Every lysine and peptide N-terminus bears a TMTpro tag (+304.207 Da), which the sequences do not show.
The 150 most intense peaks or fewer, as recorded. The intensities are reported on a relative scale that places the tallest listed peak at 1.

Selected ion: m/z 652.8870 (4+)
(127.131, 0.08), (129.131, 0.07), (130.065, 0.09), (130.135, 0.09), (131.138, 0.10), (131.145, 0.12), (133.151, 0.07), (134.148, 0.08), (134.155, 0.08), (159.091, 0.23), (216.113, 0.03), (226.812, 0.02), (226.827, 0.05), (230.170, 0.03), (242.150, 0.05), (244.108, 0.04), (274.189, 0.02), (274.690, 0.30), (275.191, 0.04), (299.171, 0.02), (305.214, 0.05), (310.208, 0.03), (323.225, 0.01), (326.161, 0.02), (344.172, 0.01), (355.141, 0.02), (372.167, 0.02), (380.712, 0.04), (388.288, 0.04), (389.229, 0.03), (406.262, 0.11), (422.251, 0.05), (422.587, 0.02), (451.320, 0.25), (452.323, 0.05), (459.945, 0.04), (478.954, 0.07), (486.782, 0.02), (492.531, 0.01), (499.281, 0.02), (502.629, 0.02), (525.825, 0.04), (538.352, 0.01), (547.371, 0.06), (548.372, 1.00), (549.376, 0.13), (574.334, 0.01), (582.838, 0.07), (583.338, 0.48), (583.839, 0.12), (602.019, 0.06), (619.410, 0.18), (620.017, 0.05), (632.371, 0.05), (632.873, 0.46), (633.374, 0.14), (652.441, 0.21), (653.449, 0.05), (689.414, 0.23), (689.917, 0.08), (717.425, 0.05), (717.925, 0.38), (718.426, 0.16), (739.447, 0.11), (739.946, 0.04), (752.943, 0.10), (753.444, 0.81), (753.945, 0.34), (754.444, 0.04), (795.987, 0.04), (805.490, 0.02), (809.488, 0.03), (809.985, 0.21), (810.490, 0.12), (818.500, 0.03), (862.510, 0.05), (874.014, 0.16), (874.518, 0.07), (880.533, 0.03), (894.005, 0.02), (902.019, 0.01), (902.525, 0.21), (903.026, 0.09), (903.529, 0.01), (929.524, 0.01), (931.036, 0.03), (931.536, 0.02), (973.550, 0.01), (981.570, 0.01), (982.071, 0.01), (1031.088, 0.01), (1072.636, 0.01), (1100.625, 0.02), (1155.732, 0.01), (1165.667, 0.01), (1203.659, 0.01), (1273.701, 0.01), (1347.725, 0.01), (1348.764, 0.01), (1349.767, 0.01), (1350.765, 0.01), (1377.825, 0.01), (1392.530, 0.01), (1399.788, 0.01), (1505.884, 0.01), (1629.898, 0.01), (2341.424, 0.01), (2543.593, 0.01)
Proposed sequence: TPDKDVIGAIQGWAPK
How sure: 0.99
Modified residues: only the fixed ones
Elemental formula: C101[13C]21H197N23[15N]6O32
Theoretical neutral mass: 2607.5206 Da
Error: -0.7 ppm
Share of listed intensity explained: 80%
Bond coverage: 13 of 15
Protein's organism: Bdellovibrio bacteriovorus
Residues the ladder does not order: P2-K4
Peak labels: [(451.320, "y1 +K"), (548.372, "y2 +P"), (274.690, "y2^2+"), (619.410, "y3 +A"), (310.208, "y3^2+"), (805.490, "y4 +W"), (862.510, "y5 +G"), (406.262, "b1 +T"), (525.825, "b4^2+ +PDK"), (1165.667, "b5 +D"), (583.338, "b5^2+"), (632.873, "b6^2+ +V"), (1377.825, "b7 +I"), (689.414, "b7^2+"), (717.925, "b8^2+ +G"), (1505.884, "b9 +A"), (753.444, "b9^2+"), (809.985, "b10^2+ +I"), (874.014, "b11^2+ +Q"), (902.525, "b12^2+ +G"), (1031.088, "b14^2+ +WA"), (973.550, "y6-17"), (574.334, "b5-18^2+"), (894.005, "b12-17^2+"), (216.113, "GW-28 internal"), (242.150, "IQ internal"), (244.108, "GW internal"), (299.171, "IQG internal"), (372.167, "QGW internal"), (159.091, "W immonium"), (305.214, "tag ion"), (127.131, "tag reporter"), (129.131, "tag reporter"), (130.135, "tag reporter"), (131.138, "tag reporter"), (131.145, "tag reporter"), (133.151, "tag reporter"), (134.148, "tag reporter"), (134.155, "tag reporter"), (275.191, "y2^2+ iso1"), (452.323, "y1 iso1"), (549.376, "y2 iso1"), (583.839, "b5^2+ iso1"), (633.374, "b6^2+ iso1"), (689.917, "b7^2+ iso1"), (718.426, "b8^2+ iso1"), (753.945, "b9^2+ iso1"), (754.444, "b9^2+ iso2"), (810.490, "b10^2+ iso1"), (874.518, "b11^2+ iso1"), (903.026, "b12^2+ iso1"), (903.529, "b12^2+ iso2")]

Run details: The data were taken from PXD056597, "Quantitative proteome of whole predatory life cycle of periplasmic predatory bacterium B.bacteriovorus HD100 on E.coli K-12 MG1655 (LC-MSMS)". Sample origin: Bdellovibrio bacteriovorus HD100. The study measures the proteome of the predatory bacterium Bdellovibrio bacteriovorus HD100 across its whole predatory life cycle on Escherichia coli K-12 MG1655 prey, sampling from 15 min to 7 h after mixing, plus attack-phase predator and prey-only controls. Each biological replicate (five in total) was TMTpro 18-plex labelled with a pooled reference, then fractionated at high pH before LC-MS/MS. Recorded for this sample: strain: HD100 and K-12 MG1655; material: cell pellet; genotype: wild type; medium: Ca/HEPES buffer. Proteins were cut into peptides with trypsin. Instrument for these spectra: Orbitrap Fusion Lumos.